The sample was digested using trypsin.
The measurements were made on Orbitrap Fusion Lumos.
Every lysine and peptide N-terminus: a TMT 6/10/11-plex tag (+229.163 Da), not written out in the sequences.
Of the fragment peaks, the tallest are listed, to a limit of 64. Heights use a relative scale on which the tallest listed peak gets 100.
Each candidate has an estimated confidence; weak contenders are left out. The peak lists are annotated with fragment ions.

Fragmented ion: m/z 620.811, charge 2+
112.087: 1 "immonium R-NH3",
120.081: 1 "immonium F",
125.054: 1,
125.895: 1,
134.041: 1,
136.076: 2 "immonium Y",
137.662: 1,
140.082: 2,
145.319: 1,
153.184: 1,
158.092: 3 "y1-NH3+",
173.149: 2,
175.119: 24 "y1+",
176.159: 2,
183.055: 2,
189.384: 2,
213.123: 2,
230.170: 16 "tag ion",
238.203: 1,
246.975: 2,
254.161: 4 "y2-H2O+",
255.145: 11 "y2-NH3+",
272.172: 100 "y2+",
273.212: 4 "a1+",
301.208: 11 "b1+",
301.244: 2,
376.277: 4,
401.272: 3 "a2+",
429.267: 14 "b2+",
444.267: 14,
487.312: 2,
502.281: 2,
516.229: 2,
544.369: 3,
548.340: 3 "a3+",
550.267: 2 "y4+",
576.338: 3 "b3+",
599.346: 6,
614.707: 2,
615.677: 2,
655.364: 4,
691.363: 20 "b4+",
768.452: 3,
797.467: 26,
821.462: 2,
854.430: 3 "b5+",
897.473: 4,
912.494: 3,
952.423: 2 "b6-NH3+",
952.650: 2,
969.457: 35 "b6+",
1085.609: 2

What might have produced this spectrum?
AQFDYDPR
Reliability: very strong

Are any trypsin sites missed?
The peptide contains none.

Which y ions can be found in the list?
y1, y2 and y4.

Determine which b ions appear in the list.
b1, b2, b3, b4, b5 and b6.